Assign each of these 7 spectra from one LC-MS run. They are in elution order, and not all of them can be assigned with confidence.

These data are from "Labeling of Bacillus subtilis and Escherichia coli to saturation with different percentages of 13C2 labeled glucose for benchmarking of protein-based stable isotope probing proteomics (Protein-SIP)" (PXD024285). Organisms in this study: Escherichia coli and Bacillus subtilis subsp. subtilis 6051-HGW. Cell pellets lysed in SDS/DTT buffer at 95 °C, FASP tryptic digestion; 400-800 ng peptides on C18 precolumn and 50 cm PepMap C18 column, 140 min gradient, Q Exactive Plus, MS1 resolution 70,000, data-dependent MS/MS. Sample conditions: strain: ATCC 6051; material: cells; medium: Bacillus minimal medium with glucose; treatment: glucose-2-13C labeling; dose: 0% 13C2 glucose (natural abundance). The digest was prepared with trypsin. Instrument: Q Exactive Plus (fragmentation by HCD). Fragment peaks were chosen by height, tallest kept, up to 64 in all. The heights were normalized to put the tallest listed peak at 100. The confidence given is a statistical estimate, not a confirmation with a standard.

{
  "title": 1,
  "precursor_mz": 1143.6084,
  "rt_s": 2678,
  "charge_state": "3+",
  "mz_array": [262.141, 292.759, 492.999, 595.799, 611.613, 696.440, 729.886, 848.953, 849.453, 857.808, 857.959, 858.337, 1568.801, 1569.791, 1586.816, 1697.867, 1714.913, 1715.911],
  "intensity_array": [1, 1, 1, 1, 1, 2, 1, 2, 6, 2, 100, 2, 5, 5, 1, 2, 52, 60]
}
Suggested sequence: IYNLPGKPDIQISQM[Oxidation]FPADALVSSPRAEKAR (35%)
Peak assignments: b(15)-H2O++ at 848.95 | y(16)-NH3++ at 849.45 | b(15)++ at 857.96 | b(15)-NH3 at 1697.87 | b(15) at 1714.91 | b(15) M+1 at 1715.91

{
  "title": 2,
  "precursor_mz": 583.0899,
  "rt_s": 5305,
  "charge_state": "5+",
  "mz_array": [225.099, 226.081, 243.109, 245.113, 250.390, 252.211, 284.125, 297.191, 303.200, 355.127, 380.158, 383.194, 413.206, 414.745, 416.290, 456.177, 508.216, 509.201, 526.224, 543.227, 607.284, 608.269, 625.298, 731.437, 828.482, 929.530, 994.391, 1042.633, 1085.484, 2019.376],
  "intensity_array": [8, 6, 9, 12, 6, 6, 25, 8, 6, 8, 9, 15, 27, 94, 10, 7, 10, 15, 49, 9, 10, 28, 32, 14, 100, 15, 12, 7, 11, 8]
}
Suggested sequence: QNPGEVC[Carbamidomethyl]PAKWEEGGETLTPSLDLVGK (90%)
Peak assignments: b(2)-H2O at 225.10 | b(2)-NH3 at 226.08 | b(2) at 243.11 | int. PGE at 284.13 | int. PAK at 297.19 | y(3) at 303.20 | b(4)-NH3 at 380.16 | int. PGEV at 383.19 | int. PSLD at 413.21 | y(8)++ at 414.75 | y(4) at 416.29 | b(5)-H2O at 508.22 | b(5)-NH3 at 509.20 | b(5) at 526.22 | int. PGEVC[Carbamidomethyl] at 543.23 | b(6)-H2O at 607.28 | b(6)-NH3 at 608.27 | b(6) at 625.30 | y(7) at 731.44 | y(8) at 828.48 | y(9) at 929.53 | y(10) at 1042.63

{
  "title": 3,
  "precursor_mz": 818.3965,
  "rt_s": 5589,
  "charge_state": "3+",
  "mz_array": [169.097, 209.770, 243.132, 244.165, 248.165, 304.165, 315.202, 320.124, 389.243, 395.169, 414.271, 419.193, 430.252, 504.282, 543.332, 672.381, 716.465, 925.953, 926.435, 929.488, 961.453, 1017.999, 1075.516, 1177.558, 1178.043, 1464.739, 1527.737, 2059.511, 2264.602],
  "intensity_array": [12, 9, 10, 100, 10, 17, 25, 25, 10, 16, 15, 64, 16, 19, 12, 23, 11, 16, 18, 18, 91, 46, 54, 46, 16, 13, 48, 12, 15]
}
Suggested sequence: VGFDIAADHPM[Oxidation]GPEASWLEVAPK (90%)
Peak assignments: int. AP at 169.10 | int. LE at 243.13 | y(2) at 244.17 | b(3) at 304.17 | y(3) at 315.20 | int. GFD at 320.12 | int. AADH at 395.17 | y(4) at 414.27 | b(4) at 419.19 | b(9) at 926.44 | y(18)++ at 961.45 | y(19)++ at 1018.00 | y(20)++ at 1075.52 | y(22)++ at 1177.56 | y(14) at 1527.74

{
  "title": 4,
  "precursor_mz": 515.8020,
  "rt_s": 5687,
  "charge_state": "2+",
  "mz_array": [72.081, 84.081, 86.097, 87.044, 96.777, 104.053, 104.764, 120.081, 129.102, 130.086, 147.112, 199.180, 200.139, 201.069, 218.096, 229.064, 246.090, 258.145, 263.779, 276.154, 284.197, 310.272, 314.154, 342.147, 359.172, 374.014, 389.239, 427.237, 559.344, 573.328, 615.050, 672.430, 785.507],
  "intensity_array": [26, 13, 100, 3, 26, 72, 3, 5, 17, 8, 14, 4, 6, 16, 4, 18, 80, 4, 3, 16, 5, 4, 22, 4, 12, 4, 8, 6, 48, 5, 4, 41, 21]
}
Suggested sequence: MNILGLIEK (99%)
Peak assignments: imm. K-NH3 at 84.08 | imm. L/I at 86.10 | imm. M at 104.05 | y(1)-H2O at 129.10 | y(1)-NH3 at 130.09 | y(1) at 147.11 | a(2) at 218.10 | b(2)-NH3 at 229.06 | b(2) at 246.09 | y(2)-H2O at 258.15 | y(2) at 276.15 | int. ILG at 284.20 | b(3)-NH3 at 342.15 | b(3) at 359.17 | y(3) at 389.24 | y(5) at 559.34 | y(6) at 672.43 | y(7) at 785.51

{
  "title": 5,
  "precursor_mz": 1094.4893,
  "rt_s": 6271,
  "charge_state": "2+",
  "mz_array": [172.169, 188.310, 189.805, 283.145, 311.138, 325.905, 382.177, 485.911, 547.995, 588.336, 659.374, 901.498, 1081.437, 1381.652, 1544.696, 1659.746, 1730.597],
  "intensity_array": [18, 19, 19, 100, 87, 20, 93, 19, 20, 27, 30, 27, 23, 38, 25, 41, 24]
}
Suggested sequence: FYAFDYDDSYEIAAAAVEK (90%)
Peak assignments: a(2) at 283.15 | b(2) at 311.14 | b(3) at 382.18 | y(6) at 588.34 | y(7) at 659.37 | y(9) at 901.50 | y(13) at 1381.65 | y(14) at 1544.70 | y(15) at 1659.75

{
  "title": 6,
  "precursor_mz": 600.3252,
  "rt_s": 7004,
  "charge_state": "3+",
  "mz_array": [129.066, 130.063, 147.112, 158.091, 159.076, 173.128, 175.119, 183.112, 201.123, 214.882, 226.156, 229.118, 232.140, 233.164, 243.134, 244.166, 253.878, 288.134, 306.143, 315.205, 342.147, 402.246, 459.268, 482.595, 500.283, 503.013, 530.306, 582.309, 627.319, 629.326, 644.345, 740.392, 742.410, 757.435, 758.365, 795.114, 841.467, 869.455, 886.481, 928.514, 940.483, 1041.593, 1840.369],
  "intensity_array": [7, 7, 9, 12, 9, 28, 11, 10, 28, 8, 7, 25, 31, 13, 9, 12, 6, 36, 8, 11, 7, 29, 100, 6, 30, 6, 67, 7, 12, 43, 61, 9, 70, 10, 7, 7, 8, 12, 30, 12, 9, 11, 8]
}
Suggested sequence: EVMIEGVLSVLEGQAPK (99%)
Peak assignments: y(1) at 147.11 | a(2) at 201.12 | y(2)-H2O at 226.16 | b(2) at 229.12 | y(2) at 244.17 | y(3) at 315.21 | b(3)-H2O at 342.15 | y(5) at 500.28 | y(6) at 629.33 | y(7) at 742.41 | b(7) at 758.37 | y(8) at 841.47 | y(9) at 928.51 | b(9)-H2O at 940.48 | y(10) at 1041.59

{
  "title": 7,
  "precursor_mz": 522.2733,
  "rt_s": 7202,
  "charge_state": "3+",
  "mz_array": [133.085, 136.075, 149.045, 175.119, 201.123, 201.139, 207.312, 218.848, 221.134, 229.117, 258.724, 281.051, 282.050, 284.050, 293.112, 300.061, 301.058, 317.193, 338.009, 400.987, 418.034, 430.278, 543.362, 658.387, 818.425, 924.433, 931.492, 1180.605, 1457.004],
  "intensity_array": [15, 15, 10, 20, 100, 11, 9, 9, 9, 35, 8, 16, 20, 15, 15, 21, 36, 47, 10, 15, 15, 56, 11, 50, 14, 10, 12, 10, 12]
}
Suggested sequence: DLLYELC[Carbamidomethyl]DLIAAR (99%)
Peak assignments: imm. Y at 136.08 | y(1) at 175.12 | a(2) at 201.12 | b(2) at 229.12 | int. YE at 293.11 | y(3) at 317.19 | y(4) at 430.28 | y(5) at 543.36 | y(6) at 658.39 | y(7) at 818.43 | y(8) at 931.49